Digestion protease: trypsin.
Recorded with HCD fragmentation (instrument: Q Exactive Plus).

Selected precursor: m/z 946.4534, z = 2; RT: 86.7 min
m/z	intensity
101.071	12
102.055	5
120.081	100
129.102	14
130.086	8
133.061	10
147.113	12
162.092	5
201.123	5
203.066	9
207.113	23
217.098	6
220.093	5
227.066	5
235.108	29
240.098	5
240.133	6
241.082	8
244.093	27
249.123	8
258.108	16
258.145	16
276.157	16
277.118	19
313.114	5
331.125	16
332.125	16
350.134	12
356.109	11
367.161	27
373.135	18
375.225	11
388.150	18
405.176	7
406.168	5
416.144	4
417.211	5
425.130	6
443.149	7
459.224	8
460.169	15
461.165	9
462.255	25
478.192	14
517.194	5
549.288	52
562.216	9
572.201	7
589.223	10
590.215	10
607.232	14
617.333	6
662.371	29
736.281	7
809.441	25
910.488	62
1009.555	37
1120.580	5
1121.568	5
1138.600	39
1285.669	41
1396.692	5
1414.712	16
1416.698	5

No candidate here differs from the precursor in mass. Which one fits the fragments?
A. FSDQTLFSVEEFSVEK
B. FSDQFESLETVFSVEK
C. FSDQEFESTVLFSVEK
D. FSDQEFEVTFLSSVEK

Candidate D: FSDQEFEVTFLSSVEK. A count of matched b and y ions gives 8 for A, 10 for B, 12 for C and 16 for D.

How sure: confident, 99%
Assignments: Imm-Q = 101.071, Imm-E = 102.055, Imm-F = 120.081, y1-18 = 129.102, y1-17 = 130.086, y1 = 147.113, int VT = 201.123, int SD = 203.066, a2 = 207.113, b2-18 = 217.098, b2 = 235.108, int QE-18 = 240.098, int DQ = 244.093, int TF = 249.123, int QE = 258.108, y2-18 = 258.145, y2 = 276.157, int EF = 277.118, int SDQ-18 = 313.114, int SDQ = 331.125, b3-18 = 332.125, b3 = 350.134, int DQE = 373.135, y3 = 375.225, int QEF = 405.176, int SDQE = 460.169, b4-17 = 461.165, y4 = 462.255, b4 = 478.192, y5 = 549.288, b5-18 = 589.223, b5-17 = 590.215, b5 = 607.232, y6 = 662.371, y7 = 809.441, y8 = 910.488, y9 = 1009.555, y10-18 = 1120.580, y10-17 = 1121.568, y10 = 1138.600, y11 = 1285.669, y12-18 = 1396.692, y12 = 1414.712